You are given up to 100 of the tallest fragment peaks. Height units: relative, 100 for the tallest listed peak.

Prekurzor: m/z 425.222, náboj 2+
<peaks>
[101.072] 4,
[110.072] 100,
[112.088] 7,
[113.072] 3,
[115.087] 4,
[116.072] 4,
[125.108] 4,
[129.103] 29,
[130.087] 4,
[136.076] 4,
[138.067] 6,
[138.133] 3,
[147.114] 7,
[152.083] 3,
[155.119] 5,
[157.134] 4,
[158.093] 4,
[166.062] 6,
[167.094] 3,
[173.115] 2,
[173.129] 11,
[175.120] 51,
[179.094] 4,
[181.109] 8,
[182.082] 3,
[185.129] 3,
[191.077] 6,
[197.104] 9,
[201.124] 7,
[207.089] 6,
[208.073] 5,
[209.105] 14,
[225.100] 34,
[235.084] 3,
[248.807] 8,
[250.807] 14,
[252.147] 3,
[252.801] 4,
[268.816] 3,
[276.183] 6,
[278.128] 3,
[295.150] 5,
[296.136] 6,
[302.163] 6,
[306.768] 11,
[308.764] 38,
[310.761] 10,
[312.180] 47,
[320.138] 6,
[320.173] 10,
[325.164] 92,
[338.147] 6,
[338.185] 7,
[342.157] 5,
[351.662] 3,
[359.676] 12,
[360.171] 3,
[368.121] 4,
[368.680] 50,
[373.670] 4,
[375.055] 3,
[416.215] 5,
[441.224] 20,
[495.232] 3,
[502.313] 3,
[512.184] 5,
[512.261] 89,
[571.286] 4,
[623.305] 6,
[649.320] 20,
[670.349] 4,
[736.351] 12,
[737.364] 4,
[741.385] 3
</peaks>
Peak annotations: 175.12 = y1; 312.18 = y2; 441.22 = y3; 512.26 = y4; 649.32 = y5; 325.16 = y5²⁺; 736.35 = y6; 368.68 = y6²⁺; 201.12 = b2; 338.19 = b3; 158.09 = y1-NH3; 295.15 = y2-NH3; 495.23 = y4-NH3; 359.68 = y6-H2O²⁺; 320.17 = b3-H2O; 173.13 = a2; 416.22 = prec-H2O²⁺; 181.11 = int(HA-CO); 197.10 = int(SH-CO); 207.09 = int(SH-H2O); 209.11 = int(HA); 225.10 = int(SH); 278.13 = int(SHA-H2O); 296.14 = int(SHA); 320.14 = int(HAE-H2O); 338.15 = int(HAE); 110.07 = imm H; 112.09 = imm R-NH3
Best candidate: LSHAEHR, 0.99
Modifications: none | Formula: C35H56N14O11 | Monoisotopic mass: 848.4253 Da | Measured neutral mass: 848.429 Da | Termini: one end was not made by the enzyme | Order not shown by the fragments: none

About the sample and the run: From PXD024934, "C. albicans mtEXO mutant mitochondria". Sampled organism(s): Candida albicans. Sample details: material: isolated mitochondria; extract: FASP trypsin digest. The digestion used trypsin. Spectra were recorded on LTQ Orbitrap Elite using HCD fragmentation.